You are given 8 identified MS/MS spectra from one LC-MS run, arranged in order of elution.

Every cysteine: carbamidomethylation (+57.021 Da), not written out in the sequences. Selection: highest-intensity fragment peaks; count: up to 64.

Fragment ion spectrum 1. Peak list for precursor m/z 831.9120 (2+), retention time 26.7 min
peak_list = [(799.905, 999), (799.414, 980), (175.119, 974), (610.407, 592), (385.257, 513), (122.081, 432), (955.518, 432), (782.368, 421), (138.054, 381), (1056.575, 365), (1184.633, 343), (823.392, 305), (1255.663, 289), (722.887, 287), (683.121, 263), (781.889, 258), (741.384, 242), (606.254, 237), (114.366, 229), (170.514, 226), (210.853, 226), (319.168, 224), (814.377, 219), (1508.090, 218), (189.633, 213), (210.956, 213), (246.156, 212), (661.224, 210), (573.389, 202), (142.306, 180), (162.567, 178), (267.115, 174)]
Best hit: AM[+15.9949]STAQTSEEPKPLR via the M+1 peak
Certainty: very strong, 99%
Runners-up: none
Modifications: oxidation on M2
Assignments: {"175.119": "y1", "385.257": "y3", "606.254": "b6", "610.407": "y5", "799.414": "p-CH4SO^2", "955.518": "y8", "1056.575": "y9", "1184.633": "y10", "1255.663": "y11"}

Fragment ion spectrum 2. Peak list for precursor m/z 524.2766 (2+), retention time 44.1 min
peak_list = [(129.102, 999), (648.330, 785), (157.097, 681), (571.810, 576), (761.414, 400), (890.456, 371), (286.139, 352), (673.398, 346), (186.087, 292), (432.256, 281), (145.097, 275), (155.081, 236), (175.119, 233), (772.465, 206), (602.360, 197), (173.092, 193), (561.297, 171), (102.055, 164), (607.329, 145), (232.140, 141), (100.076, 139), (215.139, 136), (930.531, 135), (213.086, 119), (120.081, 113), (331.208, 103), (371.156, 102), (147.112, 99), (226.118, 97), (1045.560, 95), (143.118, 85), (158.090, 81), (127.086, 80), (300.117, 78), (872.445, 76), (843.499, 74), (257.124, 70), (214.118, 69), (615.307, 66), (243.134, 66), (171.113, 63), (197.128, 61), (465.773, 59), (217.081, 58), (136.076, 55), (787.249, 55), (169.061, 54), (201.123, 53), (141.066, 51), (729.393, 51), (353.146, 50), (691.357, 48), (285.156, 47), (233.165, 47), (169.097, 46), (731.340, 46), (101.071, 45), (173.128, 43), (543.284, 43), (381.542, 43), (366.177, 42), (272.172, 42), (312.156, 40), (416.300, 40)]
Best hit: GVELSETVGR via the M+1 peak
Certainty: very strong, 99%
Runners-up: none
Modifications: none
Assignments: {"102.055": "imm(E)", "129.102": "a2", "157.097": "b2", "158.090": "y1-NH3", "173.128": "internal-LS-CO", "175.119": "y1", "201.123": "internal-LS", "215.139": "internal-EL-CO", "217.081": "internal-SE", "232.140": "y2", "243.134": "internal-EL", "286.139": "b3", "331.208": "y3", "432.256": "y4", "543.284": "y5-H2O", "561.297": "y5", "648.330": "y6", "761.414": "y7", "890.456": "y8"}

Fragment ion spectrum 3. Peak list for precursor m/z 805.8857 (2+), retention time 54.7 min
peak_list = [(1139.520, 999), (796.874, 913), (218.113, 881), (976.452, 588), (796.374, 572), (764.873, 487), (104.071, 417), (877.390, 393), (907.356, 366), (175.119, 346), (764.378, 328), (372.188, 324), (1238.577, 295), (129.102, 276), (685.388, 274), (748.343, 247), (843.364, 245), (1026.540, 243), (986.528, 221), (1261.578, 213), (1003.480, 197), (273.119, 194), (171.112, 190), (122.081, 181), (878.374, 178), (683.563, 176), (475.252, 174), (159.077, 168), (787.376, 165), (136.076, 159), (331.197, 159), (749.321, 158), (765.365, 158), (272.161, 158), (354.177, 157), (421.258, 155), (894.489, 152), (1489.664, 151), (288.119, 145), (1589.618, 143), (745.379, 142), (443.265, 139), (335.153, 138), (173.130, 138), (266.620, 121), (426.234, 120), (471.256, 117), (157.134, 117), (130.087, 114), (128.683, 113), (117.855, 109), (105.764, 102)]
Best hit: VGSQVYVEGNIECR via the M+1 peak
Certainty: very strong, 99%
Runners-up: none
Modifications: only the fixed ones
Assignments: {"129.102": "a2", "136.076": "imm(Y)", "175.119": "y1", "273.119": "internal-GSQ", "335.153": "y2", "354.177": "b4-H2O", "372.188": "b4", "443.265": "a5", "471.256": "b5", "748.343": "y6", "796.374": "p-H2O^2", "796.874": "p-NH3^2", "877.390": "y7", "976.452": "y8", "1139.520": "y9", "1238.577": "y10"}

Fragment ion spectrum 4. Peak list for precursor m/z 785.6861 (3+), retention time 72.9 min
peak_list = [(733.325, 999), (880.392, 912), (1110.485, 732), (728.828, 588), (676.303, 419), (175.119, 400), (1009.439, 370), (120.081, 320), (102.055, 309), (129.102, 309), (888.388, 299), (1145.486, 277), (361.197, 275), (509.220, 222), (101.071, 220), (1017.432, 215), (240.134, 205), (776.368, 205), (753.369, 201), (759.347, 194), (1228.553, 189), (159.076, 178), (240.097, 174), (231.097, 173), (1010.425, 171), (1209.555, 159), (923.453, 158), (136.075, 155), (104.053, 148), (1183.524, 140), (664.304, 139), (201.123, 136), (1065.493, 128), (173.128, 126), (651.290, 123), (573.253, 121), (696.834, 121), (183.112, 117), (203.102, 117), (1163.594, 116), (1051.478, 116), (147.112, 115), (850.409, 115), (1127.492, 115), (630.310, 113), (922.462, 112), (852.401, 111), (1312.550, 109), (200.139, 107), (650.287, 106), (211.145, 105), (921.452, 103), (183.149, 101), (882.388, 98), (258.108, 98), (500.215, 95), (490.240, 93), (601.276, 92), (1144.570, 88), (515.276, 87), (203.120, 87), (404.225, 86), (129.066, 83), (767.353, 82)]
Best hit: GTEKVDEEEQVTEFGGEEWR via the M+1 peak
Certainty: very strong, 99%
Runners-up: none
Modifications: none
Assignments: {"101.071": "imm(Q)", "102.055": "imm(E)", "120.081": "imm(F)", "159.076": "b2", "173.128": "internal-VT-CO", "175.119": "y1", "183.112": "internal-VT-H2O", "201.123": "internal-VT", "203.102": "internal-TE-CO", "231.097": "internal-TE", "240.097": "internal-EQ-H2O", "258.108": "internal-EQ", "361.197": "y2", "490.240": "y3", "500.215": "b9-H2O^2", "509.220": "b9^2", "515.276": "b5", "573.253": "b10^2", "601.276": "y4-H2O", "630.310": "b6", "664.304": "b12-H2O^2", "676.303": "y5", "728.828": "b13-H2O^2", "733.325": "y6", "759.347": "b7", "880.392": "y7", "888.388": "b8", "1009.439": "y8", "1017.432": "b9", "1110.485": "y9", "1127.492": "b10-H2O", "1145.486": "b10", "1209.555": "y10"}

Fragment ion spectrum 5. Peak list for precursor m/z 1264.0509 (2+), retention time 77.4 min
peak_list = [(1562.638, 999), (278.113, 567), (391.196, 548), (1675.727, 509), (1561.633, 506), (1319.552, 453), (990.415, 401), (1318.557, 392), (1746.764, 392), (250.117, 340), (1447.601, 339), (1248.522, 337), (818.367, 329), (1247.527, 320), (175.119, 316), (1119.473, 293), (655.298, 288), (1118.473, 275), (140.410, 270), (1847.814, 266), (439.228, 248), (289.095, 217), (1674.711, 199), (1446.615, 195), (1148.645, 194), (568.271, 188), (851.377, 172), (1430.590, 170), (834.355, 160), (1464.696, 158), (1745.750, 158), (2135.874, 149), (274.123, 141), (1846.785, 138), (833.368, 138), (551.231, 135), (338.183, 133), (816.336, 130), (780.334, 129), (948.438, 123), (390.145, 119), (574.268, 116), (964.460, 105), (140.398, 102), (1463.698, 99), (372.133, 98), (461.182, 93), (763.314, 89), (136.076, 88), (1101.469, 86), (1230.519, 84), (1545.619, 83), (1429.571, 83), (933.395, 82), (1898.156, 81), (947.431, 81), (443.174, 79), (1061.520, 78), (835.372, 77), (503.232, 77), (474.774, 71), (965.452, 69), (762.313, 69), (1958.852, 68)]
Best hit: NYLCQTAIDQAEQGDYSETYR via the M+2 peak
Certainty: very strong, 98%
Runners-up: none
Modifications: only the fixed ones
Assignments: {"136.076": "imm(Y)", "175.119": "y1", "250.117": "a2", "274.123": "internal-LC", "278.113": "b2", "289.095": "internal-CQ", "338.183": "y2", "372.133": "internal-CQT-H2O", "390.145": "internal-CQT", "391.196": "b3", "439.228": "y3", "461.182": "internal-CQTA", "551.231": "b4", "568.271": "y4", "655.298": "y5", "762.313": "b6-H2O", "763.314": "b6-NH3", "780.334": "b6", "818.367": "y6", "833.368": "b7-H2O", "834.355": "b7-NH3", "851.377": "b7", "933.395": "y7", "947.431": "b8-NH3", "948.438": "b8-NH3+i", "964.460": "b8", "990.415": "y8", "1118.473": "y9", "1119.473": "y9+i", "1247.527": "y10", "1248.522": "y10+i", "1318.557": "y11", "1319.552": "y11+i", "1429.571": "y12-NH3", "1446.615": "y12", "1561.633": "y13", "1562.638": "y13+i", "1674.711": "y14", "1675.727": "y14+i", "1745.750": "y15", "1746.764": "y15+i", "1846.785": "y16"}

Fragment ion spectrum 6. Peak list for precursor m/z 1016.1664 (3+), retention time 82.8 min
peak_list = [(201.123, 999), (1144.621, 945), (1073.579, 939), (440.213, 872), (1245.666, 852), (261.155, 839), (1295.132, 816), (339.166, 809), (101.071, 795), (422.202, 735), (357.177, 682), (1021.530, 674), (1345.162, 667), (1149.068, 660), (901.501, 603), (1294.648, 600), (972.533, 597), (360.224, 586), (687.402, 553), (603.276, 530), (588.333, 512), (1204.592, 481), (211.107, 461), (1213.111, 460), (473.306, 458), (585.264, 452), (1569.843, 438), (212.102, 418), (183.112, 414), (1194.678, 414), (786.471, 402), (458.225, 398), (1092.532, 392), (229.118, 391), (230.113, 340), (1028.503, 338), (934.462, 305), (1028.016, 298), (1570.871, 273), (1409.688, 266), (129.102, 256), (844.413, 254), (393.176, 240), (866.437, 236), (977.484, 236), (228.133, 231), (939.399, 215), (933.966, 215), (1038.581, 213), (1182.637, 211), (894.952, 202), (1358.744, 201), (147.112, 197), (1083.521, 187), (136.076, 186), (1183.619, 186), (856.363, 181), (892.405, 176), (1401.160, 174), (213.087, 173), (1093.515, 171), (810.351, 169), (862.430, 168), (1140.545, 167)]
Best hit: EVQTYQLETSHCPNLTATADVVDIVNK via the M+1 peak
Certainty: very strong, 99%
Runners-up: none
Modifications: only the fixed ones
Assignments: {"101.071": "imm(Q)", "129.102": "y1-H2O", "136.076": "imm(Y)", "147.112": "y1", "201.123": "a2", "211.107": "b2-H2O", "212.102": "internal-PN", "228.133": "internal-VQ", "229.118": "b2", "230.113": "internal-QT", "261.155": "y2", "339.166": "b3-H2O", "357.177": "b3", "360.224": "y3", "393.176": "internal-QTY", "440.213": "b4-H2O", "458.225": "b4", "473.306": "y4", "588.333": "y5", "603.276": "b5-H2O", "687.402": "y6", "786.471": "y7", "844.413": "b7-H2O", "862.430": "b7", "892.405": "b15-NH3^2", "901.501": "y8", "933.966": "y17^2", "934.462": "y17^2+i", "972.533": "y9", "977.484": "y18^2", "1028.016": "y19^2", "1073.579": "y10", "1083.521": "y20-H2O^2", "1092.532": "b9", "1144.621": "y11", "1149.068": "y21^2", "1204.592": "y22-NH3^2", "1213.111": "y22^2", "1245.666": "y12", "1294.648": "y23^2", "1345.162": "y24^2", "1358.744": "y13", "1569.843": "y15"}

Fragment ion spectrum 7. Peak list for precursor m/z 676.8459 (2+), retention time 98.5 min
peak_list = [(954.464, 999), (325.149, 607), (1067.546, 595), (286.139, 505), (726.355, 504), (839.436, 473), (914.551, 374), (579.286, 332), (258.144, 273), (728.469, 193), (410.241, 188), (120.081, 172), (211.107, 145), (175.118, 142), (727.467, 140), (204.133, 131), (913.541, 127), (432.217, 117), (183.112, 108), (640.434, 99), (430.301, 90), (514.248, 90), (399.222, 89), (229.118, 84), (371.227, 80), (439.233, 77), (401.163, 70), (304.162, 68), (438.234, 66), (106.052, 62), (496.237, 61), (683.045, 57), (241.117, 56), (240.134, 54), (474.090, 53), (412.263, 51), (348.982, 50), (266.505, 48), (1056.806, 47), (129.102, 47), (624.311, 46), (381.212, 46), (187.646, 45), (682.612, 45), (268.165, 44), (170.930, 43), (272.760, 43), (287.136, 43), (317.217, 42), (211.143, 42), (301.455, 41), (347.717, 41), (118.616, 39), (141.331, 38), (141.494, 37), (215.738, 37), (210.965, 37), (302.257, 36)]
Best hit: N[+0.9840]GIIDLFFQER
Certainty: very strong, 98%
Runners-up: none
Modifications: deamidation on N1
Error: +0.0 ppm
Assignments: {"120.081": "imm(F)", "175.118": "y1", "229.118": "internal-ID", "258.144": "a3", "286.139": "b3", "287.136": "y2-NH3", "304.162": "y2", "371.227": "a4", "381.212": "b4-H2O", "399.222": "b4", "432.217": "y3", "496.237": "b5-H2O", "514.248": "b5", "579.286": "y4", "726.355": "y5", "839.436": "y6", "954.464": "y7", "1067.546": "y8"}

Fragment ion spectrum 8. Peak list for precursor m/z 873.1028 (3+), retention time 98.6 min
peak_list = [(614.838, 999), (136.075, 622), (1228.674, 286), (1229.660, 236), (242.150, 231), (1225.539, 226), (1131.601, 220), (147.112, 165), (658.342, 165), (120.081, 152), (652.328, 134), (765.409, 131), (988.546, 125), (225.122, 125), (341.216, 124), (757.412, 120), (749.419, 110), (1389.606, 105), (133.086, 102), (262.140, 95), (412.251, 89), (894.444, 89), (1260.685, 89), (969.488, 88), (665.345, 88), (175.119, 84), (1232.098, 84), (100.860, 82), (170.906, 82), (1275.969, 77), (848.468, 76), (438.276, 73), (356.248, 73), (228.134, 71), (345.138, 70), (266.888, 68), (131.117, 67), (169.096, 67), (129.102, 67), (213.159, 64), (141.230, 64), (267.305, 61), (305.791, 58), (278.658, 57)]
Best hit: TGADPPILEDSEYPPWVFNLLDK via the M+1 peak
Certainty: strong, 90%
Runners-up: none
Modifications: none
Assignments: {"120.081": "imm(F)", "129.102": "y1-H2O", "136.075": "imm(Y)", "147.112": "y1", "228.134": "internal-NL", "262.140": "y2", "341.216": "internal-NLL", "345.138": "b4", "614.838": "y10^2", "652.328": "b7", "665.345": "internal-PPILED", "749.419": "y6", "765.409": "b8", "894.444": "b9", "1131.601": "y9", "1225.539": "b12", "1228.674": "y10"}

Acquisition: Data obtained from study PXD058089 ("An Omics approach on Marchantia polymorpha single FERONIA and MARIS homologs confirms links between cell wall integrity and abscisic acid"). The sample comes from Marchantia polymorpha. The sample: run type: fraction series; material: thallus with rhizoids; pooled conditions: Tak-1, Tak-2, Mpfer-1, Mpmri-1; extract: strong cation exchange fractionation; fraction: SCX fraction 6. The proteins underwent trypsin digestion. Instrument used: Q Exactive Plus. Fragmentation used: HCD.